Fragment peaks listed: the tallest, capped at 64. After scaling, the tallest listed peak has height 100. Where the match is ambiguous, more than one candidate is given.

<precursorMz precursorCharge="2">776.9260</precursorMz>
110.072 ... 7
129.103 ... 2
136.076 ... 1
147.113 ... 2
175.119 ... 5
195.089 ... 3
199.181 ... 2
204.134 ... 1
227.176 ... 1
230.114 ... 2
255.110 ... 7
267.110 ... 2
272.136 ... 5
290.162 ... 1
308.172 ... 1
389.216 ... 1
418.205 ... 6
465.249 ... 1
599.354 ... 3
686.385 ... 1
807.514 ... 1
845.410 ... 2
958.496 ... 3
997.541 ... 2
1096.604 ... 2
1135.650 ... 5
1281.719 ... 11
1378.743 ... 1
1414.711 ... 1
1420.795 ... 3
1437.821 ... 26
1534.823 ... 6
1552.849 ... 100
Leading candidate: DRPLIIVVNDNER (confidence 0.99)
Mass error: +0.3 ppm | Bonds covered: 7 of 12 | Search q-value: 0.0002 | Taxon: Streptomyces rimosus
Peaks accounted for:
y1 175.119
y3 418.205
y7 845.410
y8 958.496
y11 1281.719
y12 1437.821
b2 272.136
b7 807.514
b10 1135.650
b12 1378.743
y12-NH3 1420.795
b2-NH3 255.110
b4-NH3 465.249
parent 1552.849

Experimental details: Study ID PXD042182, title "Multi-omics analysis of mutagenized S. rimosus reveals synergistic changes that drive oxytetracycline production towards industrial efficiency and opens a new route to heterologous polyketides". The sample under study is from Streptomyces rimosus subsp. rimosus. Sample details: material: cells. The digesting enzyme was trypsin. Instrument of acquisition: Q Exactive HF. Note that fragments of known charge are reported as if singly charged.